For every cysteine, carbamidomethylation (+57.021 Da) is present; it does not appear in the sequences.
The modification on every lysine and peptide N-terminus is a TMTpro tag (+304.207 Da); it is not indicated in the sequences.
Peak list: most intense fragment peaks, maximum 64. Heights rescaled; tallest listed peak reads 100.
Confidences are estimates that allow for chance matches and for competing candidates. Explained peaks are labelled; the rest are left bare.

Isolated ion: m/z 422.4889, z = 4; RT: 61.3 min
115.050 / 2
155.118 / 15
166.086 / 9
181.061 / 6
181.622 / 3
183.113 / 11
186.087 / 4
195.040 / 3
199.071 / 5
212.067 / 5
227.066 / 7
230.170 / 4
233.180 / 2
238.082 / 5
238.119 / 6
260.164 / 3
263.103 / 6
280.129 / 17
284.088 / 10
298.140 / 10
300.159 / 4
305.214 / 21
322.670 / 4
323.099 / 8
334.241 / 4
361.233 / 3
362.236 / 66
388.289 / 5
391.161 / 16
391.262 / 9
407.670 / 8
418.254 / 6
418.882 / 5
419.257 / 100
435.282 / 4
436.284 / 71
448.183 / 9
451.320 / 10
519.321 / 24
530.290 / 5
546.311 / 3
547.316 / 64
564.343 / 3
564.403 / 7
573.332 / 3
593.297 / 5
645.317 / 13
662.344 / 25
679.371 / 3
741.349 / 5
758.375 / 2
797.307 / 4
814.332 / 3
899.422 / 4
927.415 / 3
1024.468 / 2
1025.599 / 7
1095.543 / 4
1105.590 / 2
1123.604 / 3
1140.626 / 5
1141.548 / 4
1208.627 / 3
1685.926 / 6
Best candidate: unassigned

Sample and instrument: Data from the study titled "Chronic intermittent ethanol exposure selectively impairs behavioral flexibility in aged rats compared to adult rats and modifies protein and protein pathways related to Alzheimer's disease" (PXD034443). Sample: Rattus norvegicus. Recorded for this sample: material: hippocampus; time: aged (70 weeks old at start); tmt mix: ethanol gavage and water gavage rats; fraction: 4. The protein sample was treated with trypsin for digestion. Spectra from Q Exactive HF.